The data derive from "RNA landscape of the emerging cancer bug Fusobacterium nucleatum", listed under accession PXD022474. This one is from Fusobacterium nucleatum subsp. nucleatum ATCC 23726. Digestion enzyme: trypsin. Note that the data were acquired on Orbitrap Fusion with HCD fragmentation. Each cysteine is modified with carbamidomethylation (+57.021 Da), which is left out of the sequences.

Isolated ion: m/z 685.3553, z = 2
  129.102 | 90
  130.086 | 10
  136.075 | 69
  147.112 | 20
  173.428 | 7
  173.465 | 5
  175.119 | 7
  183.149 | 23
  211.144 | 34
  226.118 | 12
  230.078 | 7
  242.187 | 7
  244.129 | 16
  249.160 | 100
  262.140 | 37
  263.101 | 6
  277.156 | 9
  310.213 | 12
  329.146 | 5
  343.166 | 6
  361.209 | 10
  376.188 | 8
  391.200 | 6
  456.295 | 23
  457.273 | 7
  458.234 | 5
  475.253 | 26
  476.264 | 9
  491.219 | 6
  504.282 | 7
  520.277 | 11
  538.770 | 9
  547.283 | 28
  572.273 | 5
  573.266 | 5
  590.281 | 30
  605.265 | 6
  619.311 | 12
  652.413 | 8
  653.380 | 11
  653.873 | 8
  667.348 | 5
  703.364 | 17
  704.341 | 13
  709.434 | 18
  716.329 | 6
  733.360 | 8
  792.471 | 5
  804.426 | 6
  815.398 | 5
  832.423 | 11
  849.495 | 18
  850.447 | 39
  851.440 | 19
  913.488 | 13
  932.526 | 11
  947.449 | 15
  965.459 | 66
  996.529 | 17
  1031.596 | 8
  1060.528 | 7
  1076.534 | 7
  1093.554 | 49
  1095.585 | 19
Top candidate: YIKDFIDNVDK [high]
Chemical formula: C63H96N14O20
Error: +2.6 ppm
Intensity explained: 62%
Bonds covered: 9 of 10
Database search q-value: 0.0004
Species: Fusobacterium nucleatum
Stretches of unproven order: Y1-I2
Peak assignments: y1 = 147.112; y2 = 262.140; y3 = 361.209; y4 = 475.253; y5 = 590.281; y6 = 703.364; y8 = 965.459; y9 = 1093.554; y9^2+ = 547.283; b2 = 277.156; b4 = 520.277; b5 = 667.348; y1-H2O = 129.102; y1-NH3 = 130.086; y2-H2O = 244.129; y5-H2O = 572.273; y7-H2O = 832.423; y8-H2O = 947.449; y9-NH3 = 1076.534; y9-NH3^2+ = 538.770; a2 = 249.160; internal DN = 230.078; internal IK = 242.187; internal DF = 263.101; internal DNV = 329.146; internal DFI = 376.188; internal KDF = 391.200; internal IKDF = 504.282; imm Y = 136.075